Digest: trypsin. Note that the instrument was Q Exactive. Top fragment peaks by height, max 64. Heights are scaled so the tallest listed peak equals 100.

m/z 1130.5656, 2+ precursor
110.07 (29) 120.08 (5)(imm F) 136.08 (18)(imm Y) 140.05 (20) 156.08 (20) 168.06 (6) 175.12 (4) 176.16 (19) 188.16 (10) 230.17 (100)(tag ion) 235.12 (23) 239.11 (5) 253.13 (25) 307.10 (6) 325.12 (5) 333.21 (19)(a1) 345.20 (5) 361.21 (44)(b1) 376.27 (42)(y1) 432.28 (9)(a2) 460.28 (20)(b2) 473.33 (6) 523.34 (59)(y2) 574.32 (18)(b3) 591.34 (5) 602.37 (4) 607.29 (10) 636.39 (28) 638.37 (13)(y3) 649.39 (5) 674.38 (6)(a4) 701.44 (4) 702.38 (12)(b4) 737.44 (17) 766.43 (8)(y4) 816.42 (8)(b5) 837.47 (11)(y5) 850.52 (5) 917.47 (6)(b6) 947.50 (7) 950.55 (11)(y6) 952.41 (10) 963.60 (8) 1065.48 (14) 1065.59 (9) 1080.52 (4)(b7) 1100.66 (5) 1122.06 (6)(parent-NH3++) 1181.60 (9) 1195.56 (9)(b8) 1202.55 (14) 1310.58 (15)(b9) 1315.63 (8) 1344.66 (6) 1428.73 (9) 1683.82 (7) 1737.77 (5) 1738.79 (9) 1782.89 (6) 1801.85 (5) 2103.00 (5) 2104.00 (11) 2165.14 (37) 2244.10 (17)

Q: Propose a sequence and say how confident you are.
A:
1) [TMT6plex]-MVNQNTYDDIAQDFK[TMT6plex] 0.99

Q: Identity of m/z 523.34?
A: The m/z 523.34 peak is y2, meaning the last 2 residues (FK), charge 1+.